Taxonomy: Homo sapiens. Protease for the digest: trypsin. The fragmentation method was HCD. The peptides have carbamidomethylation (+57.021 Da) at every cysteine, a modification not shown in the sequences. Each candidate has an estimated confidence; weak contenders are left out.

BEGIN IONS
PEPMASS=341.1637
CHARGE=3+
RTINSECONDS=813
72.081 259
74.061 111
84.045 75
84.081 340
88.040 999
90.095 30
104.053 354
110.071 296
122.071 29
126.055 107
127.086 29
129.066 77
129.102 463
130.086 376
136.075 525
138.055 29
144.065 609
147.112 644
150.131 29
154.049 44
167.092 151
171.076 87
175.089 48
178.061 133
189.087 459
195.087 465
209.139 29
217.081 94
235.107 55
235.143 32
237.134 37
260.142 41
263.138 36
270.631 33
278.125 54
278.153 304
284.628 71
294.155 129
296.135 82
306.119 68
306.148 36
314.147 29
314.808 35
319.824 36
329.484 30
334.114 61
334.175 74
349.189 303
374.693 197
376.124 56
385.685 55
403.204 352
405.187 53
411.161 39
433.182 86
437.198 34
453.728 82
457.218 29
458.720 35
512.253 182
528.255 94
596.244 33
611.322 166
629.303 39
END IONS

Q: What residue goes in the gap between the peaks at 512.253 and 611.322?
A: The spacing of 99.069 matches valine (V), whose residue mass is 99.068.

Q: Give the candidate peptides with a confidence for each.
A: DTGHVYAMK [99%]

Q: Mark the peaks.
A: y_1 = 147.11 | y_1^2 = 74.06 | y_2 = 278.15 | y_3 = 349.19 | y_4 = 512.25 | y_5 = 611.32 | y_6^2 = 374.69 | y_7^2 = 403.20 | y_8^2 = 453.73 | b_2 = 217.08 | b_4 = 411.16 | y_1-18 = 129.10 | y_1-17 = 130.09 | y_2-18 = 260.14 | a_1 = 88.04 | a_2 = 189.09 | int(GH-28) = 167.09 | int(GH) = 195.09 | int(HV-28) = 209.14 | int(YA) = 235.11 | int(VY-28) = 235.14 | int(HV) = 237.13 | int(VY) = 263.14 | int(TGH-18) = 278.13 | int(GHV) = 294.16 | int(TGH) = 296.14 | int(VYA) = 334.18 | int(GHVY) = 457.22 | V immonium = 72.08 | K-17 immonium = 84.08 | M immonium = 104.05 | H immonium = 110.07 | Y immonium = 136.08

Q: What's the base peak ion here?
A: Peak at m/z 88.040, assigned a_1: the first residue (D), charge 1+, minus CO.